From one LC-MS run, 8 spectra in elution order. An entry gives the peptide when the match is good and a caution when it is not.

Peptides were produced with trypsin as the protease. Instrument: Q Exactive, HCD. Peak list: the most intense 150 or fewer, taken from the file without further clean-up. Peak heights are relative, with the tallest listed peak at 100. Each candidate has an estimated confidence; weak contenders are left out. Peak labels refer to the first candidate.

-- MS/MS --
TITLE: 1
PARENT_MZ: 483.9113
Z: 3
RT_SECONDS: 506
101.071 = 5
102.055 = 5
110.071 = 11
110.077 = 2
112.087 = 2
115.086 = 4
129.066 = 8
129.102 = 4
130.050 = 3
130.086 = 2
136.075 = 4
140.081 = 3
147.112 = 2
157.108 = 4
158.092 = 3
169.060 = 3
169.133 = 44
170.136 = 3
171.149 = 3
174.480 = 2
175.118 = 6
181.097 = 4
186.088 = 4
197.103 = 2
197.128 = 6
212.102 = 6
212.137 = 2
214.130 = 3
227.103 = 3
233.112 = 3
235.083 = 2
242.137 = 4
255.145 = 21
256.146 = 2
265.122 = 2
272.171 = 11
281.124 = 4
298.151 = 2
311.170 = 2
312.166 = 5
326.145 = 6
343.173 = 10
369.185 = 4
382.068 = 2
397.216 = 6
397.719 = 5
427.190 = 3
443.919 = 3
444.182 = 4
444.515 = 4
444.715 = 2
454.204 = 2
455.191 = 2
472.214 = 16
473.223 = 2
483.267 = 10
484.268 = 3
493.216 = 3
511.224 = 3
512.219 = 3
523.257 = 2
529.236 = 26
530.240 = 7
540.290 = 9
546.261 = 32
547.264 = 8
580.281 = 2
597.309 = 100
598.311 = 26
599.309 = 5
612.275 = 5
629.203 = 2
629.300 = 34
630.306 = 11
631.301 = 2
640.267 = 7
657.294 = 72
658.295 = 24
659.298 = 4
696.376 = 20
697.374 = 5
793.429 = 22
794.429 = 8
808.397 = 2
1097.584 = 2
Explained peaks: nothing assigned
Ranked matches: no confident match

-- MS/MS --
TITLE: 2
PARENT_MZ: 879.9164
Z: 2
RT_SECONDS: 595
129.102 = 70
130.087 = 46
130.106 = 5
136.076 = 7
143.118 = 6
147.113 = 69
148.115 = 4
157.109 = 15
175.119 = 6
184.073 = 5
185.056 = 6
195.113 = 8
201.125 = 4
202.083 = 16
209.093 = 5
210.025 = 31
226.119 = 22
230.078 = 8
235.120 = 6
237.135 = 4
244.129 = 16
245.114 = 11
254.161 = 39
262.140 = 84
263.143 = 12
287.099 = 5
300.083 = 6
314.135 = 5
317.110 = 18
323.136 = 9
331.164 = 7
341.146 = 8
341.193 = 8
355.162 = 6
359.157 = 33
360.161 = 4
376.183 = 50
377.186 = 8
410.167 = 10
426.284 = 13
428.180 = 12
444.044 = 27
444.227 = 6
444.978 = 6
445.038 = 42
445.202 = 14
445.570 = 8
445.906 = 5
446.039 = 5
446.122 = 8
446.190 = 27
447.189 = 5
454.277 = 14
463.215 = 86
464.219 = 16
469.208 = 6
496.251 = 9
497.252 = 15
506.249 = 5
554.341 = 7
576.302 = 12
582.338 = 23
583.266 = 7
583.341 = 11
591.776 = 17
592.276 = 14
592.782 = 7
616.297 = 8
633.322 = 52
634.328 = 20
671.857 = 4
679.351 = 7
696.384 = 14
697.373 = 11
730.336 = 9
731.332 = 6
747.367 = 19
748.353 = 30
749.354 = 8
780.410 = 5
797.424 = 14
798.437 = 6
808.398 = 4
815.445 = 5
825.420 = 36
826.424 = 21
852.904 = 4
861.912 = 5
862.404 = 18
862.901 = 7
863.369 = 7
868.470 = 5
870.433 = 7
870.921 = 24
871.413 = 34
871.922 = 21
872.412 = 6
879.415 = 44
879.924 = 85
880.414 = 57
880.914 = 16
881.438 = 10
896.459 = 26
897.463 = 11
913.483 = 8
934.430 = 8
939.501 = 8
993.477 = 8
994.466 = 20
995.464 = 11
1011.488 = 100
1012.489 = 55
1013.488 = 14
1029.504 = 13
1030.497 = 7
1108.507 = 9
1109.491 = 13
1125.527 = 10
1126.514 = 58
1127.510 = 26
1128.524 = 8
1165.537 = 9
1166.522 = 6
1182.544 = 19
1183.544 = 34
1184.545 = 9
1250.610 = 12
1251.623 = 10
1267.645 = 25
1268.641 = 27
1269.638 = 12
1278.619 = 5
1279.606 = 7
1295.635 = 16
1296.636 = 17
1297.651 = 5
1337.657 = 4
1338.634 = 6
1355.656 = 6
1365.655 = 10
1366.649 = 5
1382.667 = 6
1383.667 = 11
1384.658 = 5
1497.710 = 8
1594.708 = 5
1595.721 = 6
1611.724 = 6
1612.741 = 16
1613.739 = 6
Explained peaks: 147.113 [y1 +K] | 262.140 [y2 +D] | 376.183 [y3 +N] | 463.215 [y4 +S] | 576.302 [y5 +L] | 633.322 [y6 +G] | 748.353 [y7 +N[Deamidated]] | 863.369 [y8 +D] | 254.161 [b2 +RP] | 341.193 [b3 +S] | 454.277 [b4 +I] | 582.338 [b5 +Q] | 696.384 [b6 +N] | 825.420 [b7 +E] | 896.459 [b8 +A] | 1011.488 [b9 +D] | 506.249 [b9^2] | 1126.514 [b10 +N[Deamidated]] | 1183.544 [b11 +G] | 1296.636 [b12 +L] | 1383.667 [b13 +S] | 1497.710 [b14 +N] | 1612.741 [b15 +D] | 129.102 [y1-H2O] | 130.087 [y1-NH3] | 244.129 [y2-H2O] | 245.114 [y2-NH3] | 359.157 [y3-NH3] | 445.202 [y4-H2O] | 446.190 [y4-NH3] | 616.297 [y6-NH3] | 730.336 [y7-H2O] | 237.135 [b2-NH3] | 679.351 [b6-NH3] | 808.398 [b7-NH3] | 993.477 [b9-H2O] | 994.466 [b9-NH3] | 1108.507 [b10-H2O] | 1109.491 [b10-NH3] | 1165.537 [b11-H2O] | 1166.522 [b11-NH3] | 583.266 [b11-H2O^2] | 1278.619 [b12-H2O] | 1279.606 [b12-NH3] | 1365.655 [b13-H2O] | 1594.708 [b15-H2O] | 1595.721 [b15-NH3] | 426.284 [a4] | 554.341 [a5] | 797.424 [a7] | 868.470 [a8] | 1355.656 [a13] | 870.921 [p-H2O^2] | 871.413 [p-NH3^2] | 879.924 [p^2] | 184.073 [SN-H2O internal] | 201.125 [SI internal] | 202.083 [SN internal] | 230.078 [ND internal] | 317.110 [SND internal] | 130.106 [y1-H2O isotope] | 148.115 [y1 isotope] | 263.143 [y2 isotope] | 360.161 [y3-NH3 isotope] | 377.186 [y3 isotope] | 447.189 [y4-NH3 isotope] | 464.219 [y4 isotope] | 583.341 [b5 isotope] | 634.328 [y6 isotope] | 749.354 [y7 isotope] | 826.424 [b7 isotope] | 871.922 [p-NH3^2 isotope] | 897.463 [b8 isotope] | 995.464 [b9-NH3 isotope] | 1012.489 [b9 isotope] | 1013.488 [b9 2nd isotope] | 1127.510 [b10 isotope] | 1128.524 [b10 2nd isotope] | 1184.545 [b11 isotope] | 1297.651 [b12 isotope] | 1366.649 [b13-H2O isotope] | 1384.658 [b13 isotope] | 1613.739 [b15 isotope]
Ranked matches:
  RPSIQNEADN[Deamidated]GLSNDK | confident
Theoretical neutral mass: 1757.8180 Da | Backbone bonds with an ion: 14 of 15 | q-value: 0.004

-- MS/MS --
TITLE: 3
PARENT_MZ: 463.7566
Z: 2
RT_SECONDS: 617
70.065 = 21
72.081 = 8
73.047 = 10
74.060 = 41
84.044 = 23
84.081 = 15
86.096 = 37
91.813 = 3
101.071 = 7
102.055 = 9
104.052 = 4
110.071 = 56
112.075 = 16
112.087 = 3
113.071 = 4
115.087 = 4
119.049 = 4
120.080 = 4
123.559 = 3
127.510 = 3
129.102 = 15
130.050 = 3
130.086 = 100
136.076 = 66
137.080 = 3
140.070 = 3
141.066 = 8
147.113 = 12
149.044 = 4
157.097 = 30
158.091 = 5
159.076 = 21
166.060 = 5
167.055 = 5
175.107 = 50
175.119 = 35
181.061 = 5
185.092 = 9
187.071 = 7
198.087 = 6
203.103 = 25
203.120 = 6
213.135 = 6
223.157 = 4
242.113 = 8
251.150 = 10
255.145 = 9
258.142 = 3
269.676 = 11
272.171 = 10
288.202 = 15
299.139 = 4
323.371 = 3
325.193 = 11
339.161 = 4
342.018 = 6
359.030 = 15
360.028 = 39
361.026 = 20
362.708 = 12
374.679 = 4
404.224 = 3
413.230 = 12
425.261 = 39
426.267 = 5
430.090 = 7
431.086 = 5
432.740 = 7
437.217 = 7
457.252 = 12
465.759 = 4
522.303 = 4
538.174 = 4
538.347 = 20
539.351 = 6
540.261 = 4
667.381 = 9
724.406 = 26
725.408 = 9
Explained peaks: nothing assigned
Ranked matches: unknown

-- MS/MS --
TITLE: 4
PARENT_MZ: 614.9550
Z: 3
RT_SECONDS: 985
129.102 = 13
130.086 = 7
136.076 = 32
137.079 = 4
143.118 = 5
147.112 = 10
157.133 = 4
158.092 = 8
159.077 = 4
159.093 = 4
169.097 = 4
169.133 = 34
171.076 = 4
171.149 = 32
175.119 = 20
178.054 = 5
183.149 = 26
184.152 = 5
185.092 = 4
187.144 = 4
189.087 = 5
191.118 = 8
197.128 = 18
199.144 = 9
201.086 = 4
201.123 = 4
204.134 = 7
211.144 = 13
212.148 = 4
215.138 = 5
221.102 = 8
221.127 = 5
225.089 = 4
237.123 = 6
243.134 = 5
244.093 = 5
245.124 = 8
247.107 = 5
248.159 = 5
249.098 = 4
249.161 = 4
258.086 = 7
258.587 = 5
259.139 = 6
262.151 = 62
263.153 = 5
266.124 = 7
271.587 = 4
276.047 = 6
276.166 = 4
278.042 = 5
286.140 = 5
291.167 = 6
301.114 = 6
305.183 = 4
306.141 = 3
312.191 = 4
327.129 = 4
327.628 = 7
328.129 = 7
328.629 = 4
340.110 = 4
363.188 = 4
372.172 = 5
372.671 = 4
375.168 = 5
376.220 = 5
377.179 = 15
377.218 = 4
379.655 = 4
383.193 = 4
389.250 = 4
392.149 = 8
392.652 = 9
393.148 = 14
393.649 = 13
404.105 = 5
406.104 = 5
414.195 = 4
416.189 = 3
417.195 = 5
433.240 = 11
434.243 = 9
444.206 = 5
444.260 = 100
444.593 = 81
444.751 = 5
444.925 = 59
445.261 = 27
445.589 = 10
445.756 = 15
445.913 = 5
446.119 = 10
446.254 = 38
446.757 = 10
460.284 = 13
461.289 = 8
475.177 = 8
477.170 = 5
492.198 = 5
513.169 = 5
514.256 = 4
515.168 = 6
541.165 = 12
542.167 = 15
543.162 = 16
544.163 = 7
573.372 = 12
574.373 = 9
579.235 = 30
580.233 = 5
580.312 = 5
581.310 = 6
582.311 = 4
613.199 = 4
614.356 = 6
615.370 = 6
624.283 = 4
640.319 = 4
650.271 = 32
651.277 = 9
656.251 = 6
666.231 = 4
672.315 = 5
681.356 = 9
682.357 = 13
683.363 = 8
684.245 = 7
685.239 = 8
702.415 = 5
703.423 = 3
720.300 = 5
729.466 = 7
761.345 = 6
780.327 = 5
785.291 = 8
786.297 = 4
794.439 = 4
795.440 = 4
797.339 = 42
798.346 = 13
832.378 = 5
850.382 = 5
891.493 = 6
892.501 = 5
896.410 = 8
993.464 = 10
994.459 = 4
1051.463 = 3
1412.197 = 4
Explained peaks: nothing assigned
Ranked matches: no reliable match

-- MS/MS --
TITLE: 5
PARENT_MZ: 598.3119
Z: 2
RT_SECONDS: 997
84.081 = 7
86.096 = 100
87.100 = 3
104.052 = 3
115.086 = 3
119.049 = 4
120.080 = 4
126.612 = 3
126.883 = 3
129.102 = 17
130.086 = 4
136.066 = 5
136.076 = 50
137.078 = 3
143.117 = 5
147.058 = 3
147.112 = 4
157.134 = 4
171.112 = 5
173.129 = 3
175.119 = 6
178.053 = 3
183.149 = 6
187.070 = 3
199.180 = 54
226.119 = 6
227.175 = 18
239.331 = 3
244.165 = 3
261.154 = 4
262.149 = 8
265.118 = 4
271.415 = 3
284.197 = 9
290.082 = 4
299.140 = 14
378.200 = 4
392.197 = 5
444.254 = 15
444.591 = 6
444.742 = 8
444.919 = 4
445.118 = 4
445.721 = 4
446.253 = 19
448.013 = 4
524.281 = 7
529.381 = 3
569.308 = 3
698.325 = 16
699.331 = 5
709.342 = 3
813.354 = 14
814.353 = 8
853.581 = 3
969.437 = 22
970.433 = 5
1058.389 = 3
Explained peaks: 175.119 [y1 +R] | 262.149 [y2 +S] | 524.281 [y4 +YV] | 698.325 [y5 +C[Propionamide]] | 813.354 [y6 +D] | 969.437 [y8 +GV] | 227.175 [b2 +LL] | 284.197 [b3 +G] | 199.180 [a2] | 143.117 [LG-CO internal] | 171.112 [LG internal] | 290.082 [DC[Propionamide] internal] | 86.096 [L/I immonium] | 136.076 [Y immonium] | 87.100 [L/I immonium isotope] | 137.078 [Y immonium isotope] | 699.331 [y5 isotope] | 814.353 [y6 isotope] | 970.433 [y8 isotope]
Ranked matches:
  LLGVDC[Propionamide]YVSR | probable
Theoretical neutral mass: 1194.6067 Da | Backbone bonds with an ion: 7 of 9 | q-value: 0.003

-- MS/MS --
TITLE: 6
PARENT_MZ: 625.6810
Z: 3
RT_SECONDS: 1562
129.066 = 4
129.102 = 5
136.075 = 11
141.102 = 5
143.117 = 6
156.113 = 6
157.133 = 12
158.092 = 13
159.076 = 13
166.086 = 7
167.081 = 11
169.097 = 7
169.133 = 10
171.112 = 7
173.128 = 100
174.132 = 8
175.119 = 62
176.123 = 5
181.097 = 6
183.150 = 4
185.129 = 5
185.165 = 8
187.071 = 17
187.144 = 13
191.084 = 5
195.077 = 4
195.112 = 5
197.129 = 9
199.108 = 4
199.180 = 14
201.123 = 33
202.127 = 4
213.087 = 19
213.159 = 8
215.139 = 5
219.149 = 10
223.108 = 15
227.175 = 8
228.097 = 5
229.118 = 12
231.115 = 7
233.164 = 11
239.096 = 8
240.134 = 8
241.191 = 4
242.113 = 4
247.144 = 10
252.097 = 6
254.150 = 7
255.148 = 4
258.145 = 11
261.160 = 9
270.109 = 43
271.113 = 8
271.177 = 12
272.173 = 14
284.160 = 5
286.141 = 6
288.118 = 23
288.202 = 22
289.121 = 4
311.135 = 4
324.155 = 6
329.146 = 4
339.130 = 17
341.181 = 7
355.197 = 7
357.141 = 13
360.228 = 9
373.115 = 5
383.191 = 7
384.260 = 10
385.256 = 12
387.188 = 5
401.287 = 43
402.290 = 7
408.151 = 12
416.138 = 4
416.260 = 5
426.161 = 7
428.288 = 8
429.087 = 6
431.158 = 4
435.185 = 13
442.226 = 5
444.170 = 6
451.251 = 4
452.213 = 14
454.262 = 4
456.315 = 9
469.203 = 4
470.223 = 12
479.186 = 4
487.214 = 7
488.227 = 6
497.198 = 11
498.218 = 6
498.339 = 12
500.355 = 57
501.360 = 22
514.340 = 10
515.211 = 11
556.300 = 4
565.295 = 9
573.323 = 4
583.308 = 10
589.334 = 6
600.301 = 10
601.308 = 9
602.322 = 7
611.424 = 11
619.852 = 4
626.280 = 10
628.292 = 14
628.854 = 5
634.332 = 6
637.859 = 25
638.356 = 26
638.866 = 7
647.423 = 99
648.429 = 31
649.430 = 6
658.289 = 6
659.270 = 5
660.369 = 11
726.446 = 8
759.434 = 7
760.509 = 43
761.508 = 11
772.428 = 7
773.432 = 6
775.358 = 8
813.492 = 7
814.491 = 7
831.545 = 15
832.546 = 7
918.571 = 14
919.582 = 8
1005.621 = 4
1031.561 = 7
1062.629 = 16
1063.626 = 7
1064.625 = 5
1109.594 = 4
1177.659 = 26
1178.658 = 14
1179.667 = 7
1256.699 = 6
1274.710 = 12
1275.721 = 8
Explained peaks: 175.119 [y1 +R] | 288.202 [y2 +I] | 401.287 [y3 +L] | 500.355 [y4 +V] | 647.423 [y5 +F] | 760.509 [y6 +L] | 831.545 [y7 +A] | 918.571 [y8 +S] | 1062.629 [y10 +GS] | 1177.659 [y11 +N[Deamidated]] | 589.334 [y11^2] | 1274.710 [y12 +P] | 637.859 [y12^2] | 201.123 [b2 +SL] | 258.145 [b3 +G] | 387.188 [b4 +E] | 158.092 [y1-NH3] | 271.177 [y2-NH3] | 384.260 [y3-NH3] | 1256.699 [y12-H2O] | 628.854 [y12-H2O^2] | 240.134 [b3-H2O] | 470.223 [b5-H2O] | 583.308 [b6-H2O] | 173.128 [a2] | 143.117 [LG-CO internal] | 157.133 [AL-CO internal] | 159.076 [SA internal] | 171.112 [LG internal] | 185.129 [AL internal] | 185.165 [VL-CO internal] | 187.071 [GE internal] | 187.144 [TI-CO internal] | 197.129 [TI-H2O internal] | 199.180 [LI-CO internal] | 213.087 [PN[Deamidated] internal] | 213.159 [VL internal] | 215.139 [TI internal] | 219.149 [FV-CO internal] | 227.175 [LI internal] | 233.164 [LF-CO internal] | 247.144 [FV internal] | 261.160 [LF internal] | 270.109 [PN[Deamidated]G internal] | 288.118 [GET internal] | 357.141 [PN[Deamidated]GS internal] | 360.228 [LFV internal] | 383.191 [IPN[Deamidated]G internal] | 444.170 [PN[Deamidated]GSS internal] | 515.211 [PN[Deamidated]GSSA internal] | 174.132 [a2 isotope] | 176.123 [y1 isotope] | 202.127 [b2 isotope] | 271.113 [PN[Deamidated]G internal isotope] | 289.121 [GET internal isotope] | 402.290 [y3 isotope] | 501.360 [y4 isotope] | 638.356 [y12^2 isotope] | 648.429 [y5 isotope] | 649.430 [y5 2nd isotope] | 761.508 [y6 isotope] | 832.546 [y7 isotope] | 919.582 [y8 isotope] | 1063.626 [y10 isotope] | 1064.625 [y10 2nd isotope] | 1178.658 [y11 isotope] | 1179.667 [y11 2nd isotope] | 1275.721 [y12 isotope]
Ranked matches:
  SLGETIPN[Deamidated]GSSALFVLIR | probable
Theoretical neutral mass: 1874.0149 Da | Backbone bonds with an ion: 14 of 17

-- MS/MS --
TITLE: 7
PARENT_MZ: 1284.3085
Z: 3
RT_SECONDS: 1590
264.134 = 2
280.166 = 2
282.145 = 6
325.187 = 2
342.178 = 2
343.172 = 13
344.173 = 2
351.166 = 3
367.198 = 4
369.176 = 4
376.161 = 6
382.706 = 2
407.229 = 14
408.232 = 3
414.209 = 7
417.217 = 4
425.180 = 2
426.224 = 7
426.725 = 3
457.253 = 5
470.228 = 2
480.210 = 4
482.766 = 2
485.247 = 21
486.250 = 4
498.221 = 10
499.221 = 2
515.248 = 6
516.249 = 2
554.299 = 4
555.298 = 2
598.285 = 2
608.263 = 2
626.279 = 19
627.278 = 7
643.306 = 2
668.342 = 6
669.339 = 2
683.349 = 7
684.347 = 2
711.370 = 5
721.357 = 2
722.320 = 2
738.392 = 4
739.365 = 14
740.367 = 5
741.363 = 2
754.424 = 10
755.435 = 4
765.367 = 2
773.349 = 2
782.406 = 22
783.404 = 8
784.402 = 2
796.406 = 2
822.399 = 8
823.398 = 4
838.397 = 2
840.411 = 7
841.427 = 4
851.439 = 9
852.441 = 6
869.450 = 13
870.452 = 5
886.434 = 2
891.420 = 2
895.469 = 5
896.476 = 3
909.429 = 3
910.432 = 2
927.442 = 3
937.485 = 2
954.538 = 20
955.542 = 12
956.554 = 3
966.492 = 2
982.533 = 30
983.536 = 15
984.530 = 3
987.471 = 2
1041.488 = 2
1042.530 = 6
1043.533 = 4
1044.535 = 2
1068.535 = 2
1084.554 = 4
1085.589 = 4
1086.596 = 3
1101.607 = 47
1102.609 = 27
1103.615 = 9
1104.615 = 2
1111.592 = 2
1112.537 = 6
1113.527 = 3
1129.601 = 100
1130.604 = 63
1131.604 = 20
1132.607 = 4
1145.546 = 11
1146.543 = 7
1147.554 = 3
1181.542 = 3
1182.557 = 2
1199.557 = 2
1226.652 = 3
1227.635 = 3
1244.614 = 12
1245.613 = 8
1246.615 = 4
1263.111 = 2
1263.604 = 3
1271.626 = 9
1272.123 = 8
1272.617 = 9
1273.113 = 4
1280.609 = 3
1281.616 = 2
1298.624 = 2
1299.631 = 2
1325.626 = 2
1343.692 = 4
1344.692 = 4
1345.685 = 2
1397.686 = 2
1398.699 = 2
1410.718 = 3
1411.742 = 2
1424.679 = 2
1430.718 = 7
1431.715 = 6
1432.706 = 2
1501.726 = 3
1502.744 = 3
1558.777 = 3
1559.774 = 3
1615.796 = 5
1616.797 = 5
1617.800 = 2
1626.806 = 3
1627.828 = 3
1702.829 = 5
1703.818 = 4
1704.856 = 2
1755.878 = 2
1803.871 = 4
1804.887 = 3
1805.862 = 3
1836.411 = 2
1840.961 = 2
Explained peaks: 407.229 [y6^2] | 1398.699 [y11] | 1755.878 [y14 +HYG] | 891.420 [b9] | 668.342 [y5-NH3] | 796.406 [y6-NH3] | 982.533 [y16-H2O^2] | 669.339 [y5-NH3 isotope]
Ranked matches:
  C[Carbamidomethyl]SAAAISVMVPN[Deamidated]SLGPAELLLHYGTEAQRQHYLPR | unlikely
  C[Carbamidomethyl]SAAAISVMVPNSLGPAELLLHYGTEAQRQHYLPR with an M+1 precursor | unlikely
  GGHFGVPPAGYSGAVPQSEAGTKAGPAGGRPADTMWRVR with an M+1 precursor | unlikely

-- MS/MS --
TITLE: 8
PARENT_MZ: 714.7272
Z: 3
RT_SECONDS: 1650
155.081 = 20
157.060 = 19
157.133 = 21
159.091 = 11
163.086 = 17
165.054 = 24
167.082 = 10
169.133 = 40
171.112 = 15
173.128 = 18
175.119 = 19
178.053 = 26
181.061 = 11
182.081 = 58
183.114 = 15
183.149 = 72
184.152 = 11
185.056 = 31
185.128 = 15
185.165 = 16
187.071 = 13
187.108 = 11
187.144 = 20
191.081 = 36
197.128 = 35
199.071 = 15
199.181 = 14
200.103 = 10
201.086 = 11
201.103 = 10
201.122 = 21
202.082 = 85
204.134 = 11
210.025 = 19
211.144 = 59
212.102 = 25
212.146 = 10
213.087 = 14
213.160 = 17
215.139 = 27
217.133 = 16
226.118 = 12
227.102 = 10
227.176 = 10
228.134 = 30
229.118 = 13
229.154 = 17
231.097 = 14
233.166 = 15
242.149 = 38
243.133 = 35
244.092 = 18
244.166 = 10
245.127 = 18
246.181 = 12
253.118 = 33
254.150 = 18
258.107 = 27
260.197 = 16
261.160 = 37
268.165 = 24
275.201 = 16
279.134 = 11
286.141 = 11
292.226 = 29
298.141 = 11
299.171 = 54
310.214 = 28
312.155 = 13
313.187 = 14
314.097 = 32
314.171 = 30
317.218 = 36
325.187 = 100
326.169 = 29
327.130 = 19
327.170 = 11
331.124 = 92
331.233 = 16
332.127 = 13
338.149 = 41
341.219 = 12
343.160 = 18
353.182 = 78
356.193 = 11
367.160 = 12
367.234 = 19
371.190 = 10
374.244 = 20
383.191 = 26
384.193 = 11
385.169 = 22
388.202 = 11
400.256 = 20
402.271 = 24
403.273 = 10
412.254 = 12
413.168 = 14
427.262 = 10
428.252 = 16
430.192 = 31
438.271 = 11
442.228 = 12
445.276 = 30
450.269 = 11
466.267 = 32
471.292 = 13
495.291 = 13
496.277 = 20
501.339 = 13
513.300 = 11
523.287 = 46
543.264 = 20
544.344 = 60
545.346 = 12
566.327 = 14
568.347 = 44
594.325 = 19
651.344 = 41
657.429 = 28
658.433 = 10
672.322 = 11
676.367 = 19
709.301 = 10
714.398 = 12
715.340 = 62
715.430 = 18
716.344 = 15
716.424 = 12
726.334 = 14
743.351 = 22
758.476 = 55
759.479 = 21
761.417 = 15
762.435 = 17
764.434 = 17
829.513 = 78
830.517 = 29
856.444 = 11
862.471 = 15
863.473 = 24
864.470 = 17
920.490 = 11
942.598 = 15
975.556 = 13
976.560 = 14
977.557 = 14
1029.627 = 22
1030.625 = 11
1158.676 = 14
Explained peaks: 246.181 [y2 +VK] | 317.218 [y3 +A] | 445.276 [y4 +Q] | 544.344 [y5 +V] | 657.429 [y6 +I] | 758.476 [y7 +T] | 829.513 [y8 +A] | 942.598 [y9 +L] | 1029.627 [y10 +S] | 1158.676 [y11 +E] | 202.082 [b2 +SN] | 331.124 [b3 +E] | 430.192 [b4 +V] | 672.322 [b6 +LE] | 743.351 [b7 +A] | 856.444 [b8 +L] | 229.154 [y2-NH3] | 427.262 [y4-H2O] | 428.252 [y4-NH3] | 185.056 [b2-NH3] | 314.097 [b3-NH3] | 413.168 [b4-NH3] | 726.334 [b7-NH3] | 299.171 [VQA internal] | 313.187 [ALQ internal] | 314.171 [LEA internal] | 341.219 [IVQ internal] | 343.160 [NEV internal] | 353.182 [LQE-H2O internal] | 371.190 [LQE internal] | 412.254 [IVQA internal] | 442.228 [EALQ internal] | 332.127 [b3 isotope] | 545.346 [y5 isotope] | 658.433 [y6 isotope] | 759.479 [y7 isotope] | 830.517 [y8 isotope] | 1030.625 [y10 isotope]
Ranked matches:
  SNEVLEALQESLATIVQAVK | confident
Theoretical neutral mass: 2141.1580 Da | Backbone bonds with an ion: 16 of 19 | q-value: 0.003